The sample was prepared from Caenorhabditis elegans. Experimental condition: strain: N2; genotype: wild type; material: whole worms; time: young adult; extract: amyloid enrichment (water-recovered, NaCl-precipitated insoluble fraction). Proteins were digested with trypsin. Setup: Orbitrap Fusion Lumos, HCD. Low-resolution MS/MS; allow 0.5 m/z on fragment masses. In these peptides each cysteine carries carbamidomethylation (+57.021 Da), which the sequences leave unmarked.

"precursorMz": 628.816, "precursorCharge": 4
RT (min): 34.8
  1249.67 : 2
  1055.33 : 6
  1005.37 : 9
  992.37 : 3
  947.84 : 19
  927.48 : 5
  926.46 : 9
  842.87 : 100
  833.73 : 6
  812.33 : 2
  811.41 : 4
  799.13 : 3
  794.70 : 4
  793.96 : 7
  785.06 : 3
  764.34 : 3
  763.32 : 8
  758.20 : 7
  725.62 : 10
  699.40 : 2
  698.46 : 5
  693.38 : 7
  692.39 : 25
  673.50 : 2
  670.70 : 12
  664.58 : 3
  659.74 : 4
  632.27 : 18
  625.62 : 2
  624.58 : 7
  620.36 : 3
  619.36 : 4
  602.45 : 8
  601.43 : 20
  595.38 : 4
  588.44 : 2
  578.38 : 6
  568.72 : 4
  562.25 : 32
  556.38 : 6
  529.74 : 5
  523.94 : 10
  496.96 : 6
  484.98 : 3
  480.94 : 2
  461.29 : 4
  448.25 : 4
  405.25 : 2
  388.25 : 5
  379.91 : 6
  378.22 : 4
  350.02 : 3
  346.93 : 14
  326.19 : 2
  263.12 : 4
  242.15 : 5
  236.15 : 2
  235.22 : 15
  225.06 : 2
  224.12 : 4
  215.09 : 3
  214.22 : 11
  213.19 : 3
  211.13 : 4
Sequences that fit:
1. QLYVDPIPHSLGHEYAPFWSR: secure
Modified residues: none
Elemental formula: C119H166N30O31
Theoretical neutral mass: 2511.2335 Da
Share of listed intensity explained: 61%
Bond coverage: 11 of 20
Protein match: Uncharacterized protein (tag-18, Q22508)
Position in protein: 88-108
Measured neutral mass: 2511.235 Da
Order not shown by the fragments: Q1-L2, P6-I7, P8-H9, S10-L11, G12-Y15, W19-R21
Fragment matches:
  1249.67 : 2 (y10)
  1055.33 : 6 (n/a)
  1005.37 : 9 (y17^2+)
  992.37 : 3 (n/a)
  947.84 : 19 (y16^2+)
  927.48 : 5 (n/a)
  926.46 : 9 (y7 or b8)
  842.87 : 100 (y14^2+)
  833.73 : 6 (n/a)
  812.33 : 2 (n/a)
  811.41 : 4 (b7-18)
  799.13 : 3 (n/a)
  794.70 : 4 (n/a)
  793.96 : 7 (n/a)
  785.06 : 3 (n/a)
  764.34 : 3 (y6 13C)
  763.32 : 8 (y6)
  758.20 : 7 (n/a)
  725.62 : 10 (y12^2+)
  699.40 : 2 (n/a)
  698.46 : 5 (n/a)
  693.38 : 7 (y5 13C)
  692.39 : 25 (y5)
  673.50 : 2 (n/a)
  670.70 : 12 (y17^3+)
  664.58 : 3 (n/a)
  659.74 : 4 (n/a)
  632.27 : 18 (b11^2+ or y16^3+)
  625.62 : 2 (n/a)
  624.58 : 7 (n/a)
  620.36 : 3 (n/a)
  619.36 : 4 (b5)
  602.45 : 8 (n/a)
  601.43 : 20 (n/a)
  595.38 : 4 (y4)
  588.44 : 2 (n/a)
  578.38 : 6 (n/a)
  568.72 : 4 (n/a)
  562.25 : 32 (y14^3+)
  556.38 : 6 (n/a)
  529.74 : 5 (n/a)
  523.94 : 10 (n/a)
  496.96 : 6 (n/a)
  484.98 : 3 (n/a)
  480.94 : 2 (n/a)
  461.29 : 4 (n/a)
  448.25 : 4 (y3)
  405.25 : 2 (b3)
  388.25 : 5 (b3-17)
  379.91 : 6 (n/a)
  378.22 : 4 (n/a)
  350.02 : 3 (n/a)
  346.93 : 14 (y5^2+)
  326.19 : 2 (n/a)
  263.12 : 4 (n/a)
  242.15 : 5 (b2)
  236.15 : 2 (n/a)
  235.22 : 15 (n/a)
  225.06 : 2 (n/a)
  224.12 : 4 (b2-18)
  215.09 : 3 (n/a)
  214.22 : 11 (a2)
  213.19 : 3 (n/a)
  211.13 : 4 (n/a)